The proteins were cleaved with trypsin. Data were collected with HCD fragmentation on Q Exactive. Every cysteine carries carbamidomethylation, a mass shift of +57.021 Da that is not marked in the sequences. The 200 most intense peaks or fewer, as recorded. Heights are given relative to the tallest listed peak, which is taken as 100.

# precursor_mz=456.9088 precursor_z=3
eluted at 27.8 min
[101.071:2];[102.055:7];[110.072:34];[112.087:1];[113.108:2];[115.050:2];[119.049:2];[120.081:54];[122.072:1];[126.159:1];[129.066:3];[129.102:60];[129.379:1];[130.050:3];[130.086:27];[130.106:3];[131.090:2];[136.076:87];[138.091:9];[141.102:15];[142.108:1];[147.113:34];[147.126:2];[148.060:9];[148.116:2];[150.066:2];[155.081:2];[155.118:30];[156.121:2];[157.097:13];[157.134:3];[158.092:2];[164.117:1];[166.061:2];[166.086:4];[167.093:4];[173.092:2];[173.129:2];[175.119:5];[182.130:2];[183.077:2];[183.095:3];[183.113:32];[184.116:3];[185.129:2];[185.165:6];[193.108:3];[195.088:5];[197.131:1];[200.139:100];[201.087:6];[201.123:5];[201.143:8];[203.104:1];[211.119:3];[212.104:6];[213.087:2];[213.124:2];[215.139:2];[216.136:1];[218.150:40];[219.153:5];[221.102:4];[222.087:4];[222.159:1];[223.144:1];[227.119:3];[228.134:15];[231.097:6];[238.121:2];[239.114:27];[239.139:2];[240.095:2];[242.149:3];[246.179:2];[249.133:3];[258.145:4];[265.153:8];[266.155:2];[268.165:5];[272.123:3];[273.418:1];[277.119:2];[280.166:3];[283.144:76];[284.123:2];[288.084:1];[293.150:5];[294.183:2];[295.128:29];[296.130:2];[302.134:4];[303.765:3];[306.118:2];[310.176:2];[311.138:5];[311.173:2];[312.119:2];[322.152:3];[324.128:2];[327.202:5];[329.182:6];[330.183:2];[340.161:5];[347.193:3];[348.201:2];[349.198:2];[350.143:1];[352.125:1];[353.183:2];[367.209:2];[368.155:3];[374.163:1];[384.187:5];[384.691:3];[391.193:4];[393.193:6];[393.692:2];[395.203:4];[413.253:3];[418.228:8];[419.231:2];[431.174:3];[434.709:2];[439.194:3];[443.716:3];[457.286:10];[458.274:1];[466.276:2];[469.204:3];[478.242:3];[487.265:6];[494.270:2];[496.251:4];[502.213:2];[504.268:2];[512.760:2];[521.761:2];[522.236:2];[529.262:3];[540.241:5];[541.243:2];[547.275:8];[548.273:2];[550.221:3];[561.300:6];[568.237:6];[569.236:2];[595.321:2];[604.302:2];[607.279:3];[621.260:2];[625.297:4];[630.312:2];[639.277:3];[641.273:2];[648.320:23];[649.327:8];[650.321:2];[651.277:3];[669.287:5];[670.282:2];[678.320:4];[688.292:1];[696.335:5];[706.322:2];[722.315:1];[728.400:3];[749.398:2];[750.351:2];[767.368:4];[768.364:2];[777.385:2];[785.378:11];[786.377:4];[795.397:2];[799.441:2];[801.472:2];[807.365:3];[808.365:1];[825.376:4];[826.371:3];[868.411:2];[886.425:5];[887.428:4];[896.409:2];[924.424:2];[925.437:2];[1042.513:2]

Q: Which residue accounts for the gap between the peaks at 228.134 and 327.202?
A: The step is 99.068; valine (V) has residue mass 99.068 and matches it.

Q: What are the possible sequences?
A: {"NLVGVTHTEAEAK": "very strong, 99%"}

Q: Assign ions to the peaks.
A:
ion	m/z
a2	200.14
y1-H2O	129.10
y2	218.15
y1	147.11
H immonium	110.07
y1-NH3	130.09
y6	648.32
b2	228.13
y7	785.38
a2 isotope	201.14
y4	418.23
y6 isotope	649.33
y5	547.28
E immonium	102.06
y3-H2O	329.18
y7++	393.19
y8	886.43
y2 isotope	219.15
b3	327.20
int(THT)	340.16
y2-NH3	201.12
y7-H2O++	384.19
int(GVT)	258.15
int(TEA)	302.13
y8 isotope	887.43
int(GVTH)	395.20
y7 isotope	786.38
y7-H2O	767.37
int(THT-H2O)	322.15
y8++	443.72
int(TEAE)	431.17
int(HTE)	368.16
int(THTE)	469.20
int(HTEA)	439.19
int(AEA)	272.12
y3	347.19
y5-H2O	529.26
y7-H2O++ isotope	384.69
y10++	521.76
y1-NH3 isotope	131.09
y8-H2O++	434.71
y1 isotope	148.12
y6-H2O	630.31
int(TEA-H2O)	284.12
y5 isotope	548.27
y10-H2O++	512.76
y3-H2O isotope	330.18
b3-NH3	310.18
y7++ isotope	393.69
y10	1042.51
y4 isotope	419.23
y8-H2O	868.41
int(HTE-H2O)	350.14

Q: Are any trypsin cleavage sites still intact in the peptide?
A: There are none.

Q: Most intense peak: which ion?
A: Peak m/z 200.139 -> a2: the first 2 residues (NL), charge 1+, minus CO.

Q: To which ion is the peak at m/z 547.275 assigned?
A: m/z 547.275 is y5: the last 5 residues (EAEAK), charge 1+.

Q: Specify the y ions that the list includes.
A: y1, y2, y3, y4, y5, y6, y7, y8 and y10.